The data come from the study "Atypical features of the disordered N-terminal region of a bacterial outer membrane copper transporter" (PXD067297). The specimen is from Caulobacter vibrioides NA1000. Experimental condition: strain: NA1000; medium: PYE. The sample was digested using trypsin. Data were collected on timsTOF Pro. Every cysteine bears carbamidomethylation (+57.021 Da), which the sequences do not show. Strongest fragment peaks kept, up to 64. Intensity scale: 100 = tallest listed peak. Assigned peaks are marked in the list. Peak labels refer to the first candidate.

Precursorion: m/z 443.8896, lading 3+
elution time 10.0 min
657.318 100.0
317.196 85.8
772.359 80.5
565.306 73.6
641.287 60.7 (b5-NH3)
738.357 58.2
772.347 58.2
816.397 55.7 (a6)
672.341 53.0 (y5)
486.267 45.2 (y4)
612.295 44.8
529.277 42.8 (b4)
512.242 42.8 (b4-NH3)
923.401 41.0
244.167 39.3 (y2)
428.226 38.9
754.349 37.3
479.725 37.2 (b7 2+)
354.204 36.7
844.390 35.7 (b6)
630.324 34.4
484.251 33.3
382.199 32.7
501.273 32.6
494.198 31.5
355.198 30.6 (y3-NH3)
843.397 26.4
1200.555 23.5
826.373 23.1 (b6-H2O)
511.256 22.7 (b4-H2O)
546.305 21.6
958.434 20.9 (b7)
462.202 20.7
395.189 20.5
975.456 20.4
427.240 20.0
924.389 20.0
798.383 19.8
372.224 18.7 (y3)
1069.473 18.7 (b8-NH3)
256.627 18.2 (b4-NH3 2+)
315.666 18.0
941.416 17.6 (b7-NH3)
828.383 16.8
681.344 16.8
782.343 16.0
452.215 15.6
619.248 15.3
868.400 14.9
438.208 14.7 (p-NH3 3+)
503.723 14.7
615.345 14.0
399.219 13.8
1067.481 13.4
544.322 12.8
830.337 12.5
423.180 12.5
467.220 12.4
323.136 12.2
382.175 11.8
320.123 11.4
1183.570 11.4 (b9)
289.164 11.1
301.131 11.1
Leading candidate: KRDEEWNQPK (firm, 99%)
Monoisotopic mass: 1328.6473 Da
Error: -0.3 ppm
Matched intensity: 32%
Backbone bonds with an ion: 6 of 9
Protein match: Tat pathway signal sequence domain protein (CCNA_03909, A0A0H3ID02)
Species: Caulobacter vibrioides
Precursor neutral mass: 1328.647 Da